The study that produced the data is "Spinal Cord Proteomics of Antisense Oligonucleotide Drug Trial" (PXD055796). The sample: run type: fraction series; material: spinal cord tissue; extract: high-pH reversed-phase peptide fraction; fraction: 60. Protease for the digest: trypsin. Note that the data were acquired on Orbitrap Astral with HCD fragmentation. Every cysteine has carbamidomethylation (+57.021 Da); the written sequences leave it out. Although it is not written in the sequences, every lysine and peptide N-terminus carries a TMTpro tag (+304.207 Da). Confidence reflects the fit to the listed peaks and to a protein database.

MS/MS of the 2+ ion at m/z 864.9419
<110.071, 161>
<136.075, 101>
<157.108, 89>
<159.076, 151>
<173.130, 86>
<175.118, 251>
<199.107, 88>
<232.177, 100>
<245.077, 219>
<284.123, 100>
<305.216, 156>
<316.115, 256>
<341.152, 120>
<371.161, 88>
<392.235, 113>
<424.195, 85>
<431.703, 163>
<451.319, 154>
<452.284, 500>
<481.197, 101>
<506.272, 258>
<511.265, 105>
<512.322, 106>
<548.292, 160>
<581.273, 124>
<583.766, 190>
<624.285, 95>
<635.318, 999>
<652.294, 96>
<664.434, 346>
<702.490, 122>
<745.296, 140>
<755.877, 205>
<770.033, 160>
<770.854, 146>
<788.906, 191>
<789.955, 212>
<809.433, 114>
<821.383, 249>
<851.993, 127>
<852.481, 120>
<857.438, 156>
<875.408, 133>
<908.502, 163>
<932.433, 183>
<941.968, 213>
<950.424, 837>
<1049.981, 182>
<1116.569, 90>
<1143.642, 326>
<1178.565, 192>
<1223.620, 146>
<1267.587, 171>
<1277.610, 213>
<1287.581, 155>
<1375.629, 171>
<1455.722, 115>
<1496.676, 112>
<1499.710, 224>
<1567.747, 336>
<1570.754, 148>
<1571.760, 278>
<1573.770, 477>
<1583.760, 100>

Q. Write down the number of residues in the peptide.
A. 12 residues in total.

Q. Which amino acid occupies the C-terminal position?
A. Arginine [R].

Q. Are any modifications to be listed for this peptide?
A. Negative.

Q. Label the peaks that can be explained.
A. 635.318 (y5), 950.424 (y8), 452.284 (b1), 664.434 (b3), 506.272 (y4), 316.115 (internal DEA), 175.118 (y1), 821.383 (y7), 1277.610 (y11), 932.433 (y8-18), 908.502 (b5), 305.216 (intact tag), 1223.620 (b8), 157.108 (y1-18)

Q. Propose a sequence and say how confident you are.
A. FVLDEADEMLSR [almost certain, 99%]

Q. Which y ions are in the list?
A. y1, y4, y5, y7, y8 and y11.

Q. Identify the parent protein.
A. Eukaryotic initiation factor 4A-I (EIF4A1, P60842), residues 179 to 190 (shared; other genes: 1).